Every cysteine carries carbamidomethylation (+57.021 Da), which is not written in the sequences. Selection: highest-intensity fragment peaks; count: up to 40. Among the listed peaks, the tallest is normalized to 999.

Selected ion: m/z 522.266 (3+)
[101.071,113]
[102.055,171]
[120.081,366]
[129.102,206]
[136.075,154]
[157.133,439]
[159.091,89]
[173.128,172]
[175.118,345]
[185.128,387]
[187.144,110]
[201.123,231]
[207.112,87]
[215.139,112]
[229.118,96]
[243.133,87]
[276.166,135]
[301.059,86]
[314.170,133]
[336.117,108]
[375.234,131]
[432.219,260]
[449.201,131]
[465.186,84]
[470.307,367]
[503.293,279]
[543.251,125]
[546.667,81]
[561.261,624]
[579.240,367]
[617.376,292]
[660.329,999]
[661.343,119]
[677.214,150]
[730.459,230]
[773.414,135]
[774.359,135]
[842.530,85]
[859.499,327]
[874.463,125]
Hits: {"LGYDLETIVEQER": "very strong, 99%"}
PTMs: none
Monoisotopic mass: 1563.7781 Da
Explained intensity: 39%
Bond coverage: 7 of 12
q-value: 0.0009
Protein match: Alpha-1,4 glucan phosphorylase (AXG93_1335s1250, A0A176W7D3)
Taxon: Marchantia polymorpha
Precursor neutral mass: 1563.776 Da
Stretches of unproven order: L1-D4, L5-E6, Q11-E12
What each peak is:
mz,ion
101.071,imm. Q
102.055,imm. E
136.075,imm. Y
175.118,y1
336.117,internal GYD
432.219,y3
449.201,b4
543.251,y4-H2O
561.261,y4
660.329,y5
773.414,y6
774.359,b7-H2O
874.463,y7

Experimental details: In terms of species, the sample is from Marchantia polymorpha. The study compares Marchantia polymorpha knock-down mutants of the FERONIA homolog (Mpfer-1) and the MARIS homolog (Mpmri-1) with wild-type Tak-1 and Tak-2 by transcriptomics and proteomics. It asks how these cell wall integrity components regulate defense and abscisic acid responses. Recorded for this sample: run type: fraction series; material: thallus with rhizoids; pooled conditions: Tak-1, Tak-2, Mpfer-1, Mpmri-1; extract: strong cation exchange fractionation; fraction: SCX fraction 7. Enzyme used for proteolysis: trypsin. Precursors were fragmented using HCD; instrument: Q Exactive Plus.